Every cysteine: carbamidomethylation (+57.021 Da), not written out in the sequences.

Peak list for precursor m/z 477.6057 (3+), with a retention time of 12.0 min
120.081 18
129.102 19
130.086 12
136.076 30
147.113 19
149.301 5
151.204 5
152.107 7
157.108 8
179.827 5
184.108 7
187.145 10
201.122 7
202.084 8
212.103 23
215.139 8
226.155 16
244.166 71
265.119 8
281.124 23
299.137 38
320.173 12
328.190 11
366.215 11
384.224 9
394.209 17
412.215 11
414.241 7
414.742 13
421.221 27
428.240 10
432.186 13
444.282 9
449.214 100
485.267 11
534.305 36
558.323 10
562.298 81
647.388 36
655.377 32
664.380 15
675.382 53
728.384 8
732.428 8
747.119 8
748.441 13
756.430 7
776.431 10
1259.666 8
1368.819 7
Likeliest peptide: RYEILTPNSIPK
Confidence in the match: near certain, 99%
Other contenders: none found
Molecular formula: C65H107N17O19 | Monoisotopic mass: 1429.7929 Da | Bonds covered: 9 of 11 | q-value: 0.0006 | From protein: Myosin-9 (MYH9, P35579) | Species: Homo sapiens | Order not fixed by the main ion series: R1-Y2, S9-I10
What each peak is:
129.102,y1-18
130.086,y1-17
136.076,imm. Y
147.113,y1
184.108,int PN-28
187.145,int LT-28
201.122,int SI
202.084,int NS
212.103,int PN
215.139,int LT
226.155,y2-18
244.166,y2
281.124,int PNS-18
299.137,int PNS
320.173,b2
328.190,y6(2+)
421.221,a3
428.240,b7-18(2+)
432.186,b3-17
444.282,y4
449.214,b3
534.305,a4
558.323,y5
562.298,b4
647.388,a5
655.377,y6
675.382,b5
756.430,y7
776.431,b6

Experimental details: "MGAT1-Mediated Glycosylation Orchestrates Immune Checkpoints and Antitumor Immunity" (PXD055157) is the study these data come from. Biological source: Homo sapiens. Conditions of this sample: strain: MDA-MB-468; material: cell lysate; extract: anti-Flag immunopurification, on-bead digest. Digest: trypsin. Acquired on Q Exactive Plus with HCD.